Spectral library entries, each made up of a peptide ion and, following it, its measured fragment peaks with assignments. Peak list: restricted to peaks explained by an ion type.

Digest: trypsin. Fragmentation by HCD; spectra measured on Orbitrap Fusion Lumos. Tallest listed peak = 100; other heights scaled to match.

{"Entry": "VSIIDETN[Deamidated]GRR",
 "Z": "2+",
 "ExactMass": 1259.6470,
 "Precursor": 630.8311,
 "peak_list": {"388.243": [100.0, "y3"], "282.182": [91.7, "b3-H2O"], "175.119": [88.7, "y1"], "367.184": [79.6, "y6++"], "581.298": [65.0, "y10++"], "485.259": [54.5, "y4-H2O"], "621.829": [53.4, "prec-H2O++"], "831.365": [49.6, "y7-NH3"], "537.782": [45.5, "y9++"], "481.241": [38.2, "y8++"], "944.449": [38.0, "y8-NH3"], "187.108": [36.0, "b2"], "830.378": [34.9, "y7-H2O"], "943.462": [31.7, "y8-H2O"], "300.192": [28.2, "b3"], "848.389": [28.0, "y7"], "503.271": [21.8, "y4"], "961.471": [21.6, "y8"], "586.305": [19.7, "y5-H2O"], "302.662": [18.9, "y5++"], "733.360": [18.8, "y6"], "587.289": [18.6, "y5-NH3"], "715.352": [18.5, "y6-H2O"], "604.319": [18.1, "y5"], "371.217": [17.4, "y3-NH3"], "486.249": [16.4, "y4-NH3"], "159.113": [16.3, "a2"], "199.181": [16.1, "internal II-CO"], "201.124": [15.4, "internal SI"], "424.697": [15.1, "y7++"], "358.177": [14.9, "y6-H2O++"], "716.340": [14.4, "y6-NH3"], "173.129": [14.4, "internal SI-CO"], "1086.551": [14.2, "b10"], "1144.562": [13.6, "y10-NH3"], "385.282": [13.0, "a4"], "572.296": [11.3, "y10-H2O++"], "1057.531": [10.6, "y9-NH3"], "342.202": [10.4, "internal IID"], "413.277": [10.3, "b4"], "314.209": [9.8, "internal SII"], "873.427": [9.4, "b8"], "227.177": [9.0, "internal II"], "429.236": [8.6, "internal SIID"], "528.308": [8.0, "b5"], "112.087": [7.5, "immonium R-NH3"], "229.117": [7.4, "internal ID"], "1056.546": [7.3, "y9-H2O"], "245.075": [7.2, "internal DE"], "370.232": [6.9, "y3-H2O"], "1143.589": [6.3, "y10-H2O"], "296.197": [5.8, "internal SII-H2O"], "169.097": [5.3, "b2-H2O"]}}
Probability: 0.99

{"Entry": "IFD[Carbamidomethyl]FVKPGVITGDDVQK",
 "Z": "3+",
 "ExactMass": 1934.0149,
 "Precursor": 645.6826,
 "peak_list": {"1128.595": [100.0, "y11"], "233.165": [98.5, "a2"], "120.081": [91.1, "immonium F"], "129.103": [75.9, "y1-H2O"], "762.364": [71.2, "y7"], "837.943": [61.5, "y15++"], "261.160": [38.4, "b2"], "661.315": [34.2, "y6"], "433.209": [32.0, "b3"], "911.477": [30.2, "y16++"], "628.849": [26.9, "y12++"], "147.113": [24.2, "y1"], "875.450": [23.4, "y8"], "419.193": [22.9, "internal D[Carbamidomethyl]FV"], "467.193": [22.9, "internal FD[Carbamidomethyl]F"], "752.417": [19.0, "y14++ 13C"], "258.146": [18.7, "y2-NH3"], "751.917": [16.6, "y14++"], "564.802": [13.7, "y11++"], "275.172": [13.0, "y2"], "254.150": [12.3, "internal PGV"], "374.241": [12.2, "y3"], "382.247": [11.6, "internal VKPG"]}}
Probability: 0.90

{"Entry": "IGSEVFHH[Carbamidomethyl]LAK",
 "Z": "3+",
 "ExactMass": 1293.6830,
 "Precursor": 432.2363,
 "peak_list": {"129.103": [100.0, "y1-H2O"], "147.113": [82.0, "y1"], "256.093": [53.6, "internal GSE-H2O"], "809.445": [52.4, "y6"], "525.317": [52.2, "y4"], "110.072": [51.4, "immonium H"], "120.081": [48.8, "immonium F"], "130.087": [44.7, "y1-NH3"], "662.376": [39.9, "y5"], "591.309": [37.8, "y10++"], "200.140": [35.1, "y2-H2O"], "218.151": [31.9, "y2"], "274.103": [28.8, "internal GSE"], "908.512": [23.7, "y7"], "171.114": [23.4, "b2"], "379.210": [23.3, "internal H[Carbamidomethyl]LA"], "592.304": [19.5, "internal FHH[Carbamidomethyl]L"], "143.118": [16.9, "a2"], "405.228": [16.4, "y6++"], "201.124": [16.4, "y2-NH3"], "331.235": [16.3, "y3"], "454.762": [15.6, "y7++"], "582.302": [13.6, "y10-H2O++"], "563.294": [11.7, "y9++ 13C"], "373.171": [11.2, "internal GSEV"], "562.795": [11.2, "y9++"], "510.277": [10.7, "y8-H2O++"], "519.280": [9.9, "y8++"], "578.286": [9.8, "internal VFHH[Carbamidomethyl]"], "331.691": [9.3, "y5++"], "964.471": [8.7, "b8"]}}
Probability: 0.90